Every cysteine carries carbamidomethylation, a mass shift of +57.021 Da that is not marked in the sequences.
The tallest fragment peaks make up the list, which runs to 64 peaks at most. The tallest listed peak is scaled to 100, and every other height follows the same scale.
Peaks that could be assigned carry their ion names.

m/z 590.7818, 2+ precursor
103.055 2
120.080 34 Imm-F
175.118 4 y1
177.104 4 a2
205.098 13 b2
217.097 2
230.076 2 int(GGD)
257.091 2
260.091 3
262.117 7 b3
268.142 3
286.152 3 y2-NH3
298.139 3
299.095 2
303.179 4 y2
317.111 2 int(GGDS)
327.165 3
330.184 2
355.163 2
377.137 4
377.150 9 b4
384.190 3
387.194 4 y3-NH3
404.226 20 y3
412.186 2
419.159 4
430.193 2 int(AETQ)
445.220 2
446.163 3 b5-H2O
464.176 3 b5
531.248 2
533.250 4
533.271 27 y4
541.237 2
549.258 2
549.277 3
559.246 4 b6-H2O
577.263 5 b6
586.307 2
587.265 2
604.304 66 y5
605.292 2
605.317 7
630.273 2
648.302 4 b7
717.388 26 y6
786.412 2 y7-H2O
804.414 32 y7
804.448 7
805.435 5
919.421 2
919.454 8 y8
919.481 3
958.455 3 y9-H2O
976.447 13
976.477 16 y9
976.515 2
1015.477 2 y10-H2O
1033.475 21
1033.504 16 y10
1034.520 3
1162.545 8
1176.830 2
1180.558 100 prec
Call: FGGDSLAETQR
ID confidence: confident, 99%
Competing matches: none found
Chemical formula: C49H77N15O19 | Theoretical neutral mass: 1179.5520 Da | Share of listed intensity explained: 76% | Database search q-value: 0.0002 | Observed mass: 1179.549 Da | Order not shown by the fragments: none

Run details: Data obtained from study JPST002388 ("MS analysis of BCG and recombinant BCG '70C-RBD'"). The study checks expression of a recombinant fusion protein (MPB70 C-terminal region with the SARS-CoV-2 spike receptor-binding domain) in Mycobacterium bovis BCG. Culture filtrate and cell lysate of parental BCG and recombinant BCG 70C-RBD were separated by SDS-PAGE, and bands near 40 and 60 kDa were analysed by LC-MS/MS. Experimental condition: organism: Mycobacterium bovis BCG; medium: Sauton medium; extract: SDS-PAGE gel band, in-gel trypsin digest. The protease used was trypsin. Mass spectrometer used: TripleTOF 5600.